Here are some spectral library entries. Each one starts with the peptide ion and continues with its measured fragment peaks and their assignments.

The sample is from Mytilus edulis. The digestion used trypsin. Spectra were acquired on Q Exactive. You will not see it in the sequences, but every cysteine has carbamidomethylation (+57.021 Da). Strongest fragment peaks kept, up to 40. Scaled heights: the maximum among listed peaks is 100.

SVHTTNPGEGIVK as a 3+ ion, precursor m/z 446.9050
[
<peak mz="110.071" i="70"/> <H immonium>
<peak mz="120.080" i="52"/>
<peak mz="129.102" i="93"/> <y1-H2O>
<peak mz="130.086" i="62"/> <y1-NH3>
<peak mz="133.042" i="79"/>
<peak mz="136.075" i="46"/>
<peak mz="143.117" i="17"/>
<peak mz="147.112" i="100"/> <y1>
<peak mz="155.081" i="22"/> <PG internal>
<peak mz="159.112" i="30"/> <a2>
<peak mz="175.118" i="42"/>
<peak mz="212.102" i="39"/> <NP internal>
<peak mz="230.128" i="24"/>
<peak mz="231.112" i="56"/>
<peak mz="239.112" i="18"/> <HT internal>
<peak mz="246.180" i="56"/> <y2>
<peak mz="259.106" i="17"/>
<peak mz="284.122" i="17"/> <PGE internal>
<peak mz="306.155" i="24"/> <b3-H2O>
<peak mz="311.170" i="27"/>
<peak mz="324.166" i="44"/> <b3>
<peak mz="341.143" i="21"/> <PGEG internal>
<peak mz="350.204" i="79"/> <y7++>
<peak mz="361.024" i="23"/>
<peak mz="416.285" i="32"/> <y4>
<peak mz="425.213" i="20"/> <b4>
<peak mz="426.234" i="38"/>
<peak mz="437.714" i="38"/>
<peak mz="438.200" i="22"/>
<peak mz="454.231" i="30"/> <PGEGI internal>
<peak mz="457.275" i="99"/>
<peak mz="490.236" i="26"/>
<peak mz="508.249" i="39"/> <b5-H2O>
<peak mz="545.328" i="30"/> <y5>
<peak mz="602.349" i="81"/> <y6>
<peak mz="617.305" i="29"/>
<peak mz="622.293" i="28"/> <b6-H2O>
<peak mz="629.245" i="33"/>
<peak mz="640.304" i="28"/> <b6>
<peak mz="699.401" i="59"/> <y7>
]
ID confidence: confident, 99%

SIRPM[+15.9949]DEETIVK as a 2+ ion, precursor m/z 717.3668
[
<peak mz="101.071" i="20"/>
<peak mz="102.055" i="22"/> <E immonium>
<peak mz="129.102" i="90"/> <y1-H2O>
<peak mz="130.086" i="50"/> <y1-NH3>
<peak mz="136.075" i="40"/>
<peak mz="147.112" i="78"/> <y1>
<peak mz="173.128" i="20"/> <a2>
<peak mz="175.118" i="43"/>
<peak mz="201.122" i="23"/> <b2>
<peak mz="229.118" i="15"/>
<peak mz="246.180" i="66"/> <y2>
<peak mz="249.159" i="25"/>
<peak mz="357.178" i="27"/>
<peak mz="357.225" i="25"/> <b3>
<peak mz="394.694" i="22"/>
<peak mz="538.235" i="24"/> <b9++>
<peak mz="595.814" i="22"/>
<peak mz="600.216" i="16"/>
<peak mz="601.389" i="19"/>
<peak mz="602.388" i="52"/>
<peak mz="652.345" i="20"/>
<peak mz="685.367" i="100"/> <p-CH4SO++>
<peak mz="788.379" i="35"/>
<peak mz="910.430" i="18"/>
<peak mz="974.420" i="45"/> <b8>
<peak mz="993.463" i="16"/>
<peak mz="1011.469" i="33"/> <b9-CH4SO>
<peak mz="1031.453" i="15"/>
<peak mz="1057.456" i="39"/> <b9-H2O>
<peak mz="1075.467" i="76"/> <b9>
<peak mz="1086.589" i="67"/>
<peak mz="1096.563" i="38"/>
<peak mz="1101.527" i="19"/>
<peak mz="1124.560" i="38"/> <b10-CH4SO>
<peak mz="1160.539" i="24"/>
<peak mz="1161.568" i="21"/>
<peak mz="1188.552" i="58"/> <b10>
<peak mz="1195.634" i="23"/>
<peak mz="1223.626" i="24"/> <b11-CH4SO>
<peak mz="1287.627" i="20"/> <b11>
]
ID confidence: confident, 99%

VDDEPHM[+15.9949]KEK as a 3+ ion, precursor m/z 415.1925
[
<peak mz="89.071" i="31"/>
<peak mz="102.055" i="59"/> <E immonium>
<peak mz="110.071" i="40"/> <H immonium>
<peak mz="129.102" i="99"/> <y1-H2O>
<peak mz="130.086" i="48"/> <y1-NH3>
<peak mz="147.112" i="56"/> <y1>
<peak mz="169.096" i="30"/>
<peak mz="185.055" i="25"/>
<peak mz="187.107" i="36"/> <a2>
<peak mz="203.065" i="49"/> <DD-CO internal>
<peak mz="207.123" i="13"/> <PH-CO internal>
<peak mz="215.102" i="12"/> <b2>
<peak mz="217.081" i="26"/> <DE-CO internal>
<peak mz="231.060" i="100"/> <DD internal>
<peak mz="235.117" i="42"/> <PH internal>
<peak mz="244.164" i="27"/>
<peak mz="245.075" i="14"/> <DE internal>
<peak mz="258.144" i="13"/> <y2-H2O>
<peak mz="276.154" i="12"/> <y2>
<peak mz="312.677" i="11"/> <y5-CH4SO++>
<peak mz="344.675" i="13"/> <y5++>
<peak mz="344.975" i="14"/>
<peak mz="352.196" i="28"/>
<peak mz="360.102" i="14"/> <DDE internal>
<peak mz="361.202" i="45"/> <y6-CH4SO++>
<peak mz="393.200" i="100"/> <y6++>
<peak mz="404.249" i="15"/> <y3>
<peak mz="422.212" i="15"/>
<peak mz="448.716" i="35"/> <y7-H2O++>
<peak mz="483.232" i="23"/> <y8-CH4SO++>
<peak mz="487.285" i="25"/> <y4-CH4SO>
<peak mz="515.235" i="27"/> <y8++>
<peak mz="531.740" i="25"/>
<peak mz="540.750" i="73"/> <y9-CH4SO++>
<peak mz="551.282" i="28"/> <y4>
<peak mz="572.747" i="55"/> <y9++>
<peak mz="624.341" i="14"/> <y5-CH4SO>
<peak mz="688.339" i="27"/> <y5>
<peak mz="721.394" i="63"/> <y6-CH4SO>
<peak mz="785.394" i="71"/> <y6>
]
ID confidence: confident, 99%

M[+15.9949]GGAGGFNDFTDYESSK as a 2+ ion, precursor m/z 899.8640
[
<peak mz="129.102" i="20"/> <y1-H2O>
<peak mz="136.075" i="35"/> <Y immonium>
<peak mz="147.112" i="20"/> <y1>
<peak mz="173.128" i="14"/>
<peak mz="187.143" i="15"/>
<peak mz="198.086" i="45"/> <b3-CH4SO>
<peak mz="205.064" i="98"/> <b2>
<peak mz="215.138" i="14"/>
<peak mz="234.144" i="17"/> <y2>
<peak mz="262.085" i="98"/> <b3>
<peak mz="321.176" i="100"/> <y3>
<peak mz="326.143" i="19"/> <b5-CH4SO>
<peak mz="333.120" i="16"/> <b4>
<peak mz="377.141" i="14"/> <FND internal>
<peak mz="432.206" i="16"/> <y4-H2O>
<peak mz="450.217" i="62"/> <y4>
<peak mz="613.281" i="56"/> <y5>
<peak mz="709.349" i="47"/>
<peak mz="710.344" i="48"/>
<peak mz="711.359" i="14"/>
<peak mz="728.312" i="68"/> <y6>
<peak mz="829.354" i="89"/> <y7>
<peak mz="830.347" i="16"/>
<peak mz="880.448" i="16"/>
<peak mz="882.467" i="14"/>
<peak mz="976.419" i="98"/> <y8>
<peak mz="1091.449" i="71"/> <y9>
<peak mz="1182.589" i="18"/>
<peak mz="1183.588" i="41"/>
<peak mz="1202.862" i="14"/>
<peak mz="1205.494" i="63"/> <y10>
<peak mz="1294.677" i="17"/>
<peak mz="1297.619" i="14"/>
<peak mz="1312.657" i="51"/>
<peak mz="1322.613" i="40"/>
<peak mz="1353.550" i="19"/>
<peak mz="1409.579" i="24"/> <y12>
<peak mz="1450.613" i="15"/>
<peak mz="1466.587" i="68"/> <y13>
<peak mz="1467.622" i="40"/>
]
ID confidence: confident, 99%